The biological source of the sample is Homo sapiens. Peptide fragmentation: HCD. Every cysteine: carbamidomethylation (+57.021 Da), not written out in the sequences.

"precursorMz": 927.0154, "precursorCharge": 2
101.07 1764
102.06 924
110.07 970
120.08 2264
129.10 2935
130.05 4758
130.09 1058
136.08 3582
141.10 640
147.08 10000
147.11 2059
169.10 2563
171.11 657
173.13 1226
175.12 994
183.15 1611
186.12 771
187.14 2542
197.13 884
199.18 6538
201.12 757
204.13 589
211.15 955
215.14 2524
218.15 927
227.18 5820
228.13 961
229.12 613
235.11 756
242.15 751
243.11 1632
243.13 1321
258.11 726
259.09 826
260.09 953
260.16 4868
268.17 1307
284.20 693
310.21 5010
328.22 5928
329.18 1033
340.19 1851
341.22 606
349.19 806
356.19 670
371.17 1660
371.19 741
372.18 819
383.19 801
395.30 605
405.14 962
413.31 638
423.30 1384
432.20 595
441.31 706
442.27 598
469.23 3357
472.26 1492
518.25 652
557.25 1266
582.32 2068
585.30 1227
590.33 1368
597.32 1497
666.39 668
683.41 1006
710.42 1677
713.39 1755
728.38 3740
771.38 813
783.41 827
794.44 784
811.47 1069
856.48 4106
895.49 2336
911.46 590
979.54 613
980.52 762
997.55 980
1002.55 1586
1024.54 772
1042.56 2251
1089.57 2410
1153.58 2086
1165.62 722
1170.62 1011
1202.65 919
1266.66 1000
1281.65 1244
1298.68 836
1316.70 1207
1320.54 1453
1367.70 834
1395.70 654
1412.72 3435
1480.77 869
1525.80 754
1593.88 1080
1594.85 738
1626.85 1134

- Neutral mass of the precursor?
  Neutral mass = 2 × (m/z − 1.00728) = 1852.016 Da.

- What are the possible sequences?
  LITINQQWKPIEELQ (99%)

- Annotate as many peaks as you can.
  y1 147.08, a2 199.18, b3 328.22, b2 227.18, b3-H2O 310.21, y2 260.16, y1-NH3 130.05, y7 856.48, y6 728.38, y11 1412.72, PIEE internal 469.23, IT-CO internal 187.14, IT internal 215.14, y8 1042.56, y9-NH3 1153.58, PIEEL internal 582.32, PIE internal 340.19, immonium Q 101.07, NQQ internal 371.17, NQ internal 243.11, PI-CO internal 183.15, b4-H2O 423.30, y2-NH3 243.13, NQQW internal 557.25, y10-NH3 1281.65, y13 1626.85, b13 1593.88, b7 811.47, TIN internal 329.18, y9 1170.62, b6 683.41, b8 997.55, IN internal 228.13, PI internal 211.15, immonium E 102.06, IT-H2O internal 197.13, y10 1298.68, EE internal 259.09, y3-NH3 372.18, b7-NH3 794.44, y8-H2O 1024.54, b8-NH3 980.52, y12 1525.80, y2-H2O 242.15, y3-H2O 371.19, b4 441.31, INQ internal 356.19, b6-NH3 666.39, y11-NH3 1395.70, y4 518.25, a4 413.31, b8-H2O 979.54, ITIN internal 442.27

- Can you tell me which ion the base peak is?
  For m/z 147.08, the assignment is y1: the last residue (Q), charge 1+.

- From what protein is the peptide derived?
  Normal mucosa of esophagus-specific gene 1 protein (NMES1, Q9C002), residues 62 to 76.

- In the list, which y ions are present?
  y1, y2, y4, y6, y7, y8, y9, y10, y11, y12 and y13.